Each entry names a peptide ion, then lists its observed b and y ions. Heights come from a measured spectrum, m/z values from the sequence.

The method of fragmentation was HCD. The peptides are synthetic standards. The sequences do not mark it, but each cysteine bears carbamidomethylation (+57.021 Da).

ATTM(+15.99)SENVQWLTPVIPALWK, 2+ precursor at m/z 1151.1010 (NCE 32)
(147.113 2) "y1"
(333.192 15) "y2"
(421.175 2) "b4"
(446.276 6) "y3"
(517.313 3) "y4"
(614.366 100) "y5"
(637.250 4) "b6"
(727.450 12) "y6"
(751.293 6) "b7"
(850.361 16) "b8"
(923.571 42) "y8"
(978.420 4) "b9"
(1024.619 27) "y9"
(1137.703 13) "y10"
(1164.499 4) "b10"
(1277.583 3) "b11"
(1323.782 12) "y11"
(1378.631 3) "b12"
(1451.841 7) "y12"
(1550.909 2) "y13"

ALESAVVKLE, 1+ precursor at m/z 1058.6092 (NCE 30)
(185.128 11) "b2"
(261.145 6) "y2"
(314.171 15) "b3"
(389.239 62) "y3"
(401.203 13) "b4"
(472.240 74) "b5"
(488.308 36) "y4"
(571.309 100) "b6"
(587.376 6) "y5"
(658.413 4) "y6"
(670.377 29) "b7"
(745.445 6) "y7"
(798.472 5) "b8"
(874.488 4) "y8"
(911.556 59) "b9"

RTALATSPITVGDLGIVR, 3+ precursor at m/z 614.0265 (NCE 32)
(175.119 9) "y1"
(257.161 4) "b5++"
(274.187 7) "y2"
(329.193 2) "b3"
(351.201 1) "b7++"
(387.271 4) "y3"
(399.727 4) "b8++"
(414.751 1) "y8++"
(442.277 8) "b4"
(444.293 23) "y4"
(456.269 4) "b9++"
(506.793 10) "b10++"
(513.314 9) "b5"
(557.377 35) "y5"
(570.343 10) "y11++"
(613.859 4) "y12++"
(614.362 20) "b6"
(672.404 18) "y6"
(701.394 74) "b7"
(729.425 100) "y7"
(828.494 33) "y8"
(911.531 25) "b9"
(929.541 62) "y9"
(1012.579 13) "b10"
(1042.625 7) "y10"
(1139.678 5) "y11"
(1283.695 3) "b13"

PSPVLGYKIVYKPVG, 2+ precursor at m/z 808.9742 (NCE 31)
(175.108 3) "y2"
(185.092 26) "b2"
(272.160 100) "y3"
(282.145 13) "b3"
(381.213 18) "b4"
(400.255 13) "y4"
(494.297 21) "b5"
(551.319 4) "b6"
(563.319 6) "y5"
(618.871 3) "y11++"
(662.387 6) "y6"
(673.398 4) "b12++"
(714.382 10) "b7"
(716.932 13) "y13++"
(721.924 8) "b13++"
(771.458 12) "b14++"
(775.471 2) "y7"
(842.477 6) "b8"
(903.566 6) "y8"
(955.561 13) "b9"
(1054.630 20) "b10"
(1066.630 3) "y9"
(1123.651 13) "y10"
(1217.693 18) "b11"
(1236.735 7) "y11"
(1335.803 2) "y12"
(1345.788 23) "b12"
(1432.856 18) "y13"

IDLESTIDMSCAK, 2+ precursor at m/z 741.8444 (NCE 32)
(147.113 9) "y1"
(218.150 7) "y2"
(229.118 67) "b2"
(342.202 25) "b3"
(378.181 23) "y3"
(465.213 28) "y4"
(471.245 11) "b4"
(558.277 2) "b5"
(596.253 34) "y5"
(659.325 1) "b6"
(711.280 59) "y6"
(824.364 37) "y7"
(925.412 40) "y8"
(1012.444 100) "y9"
(1141.486 43) "y10"
(1254.570 16) "y11"
(1369.597 17) "y12"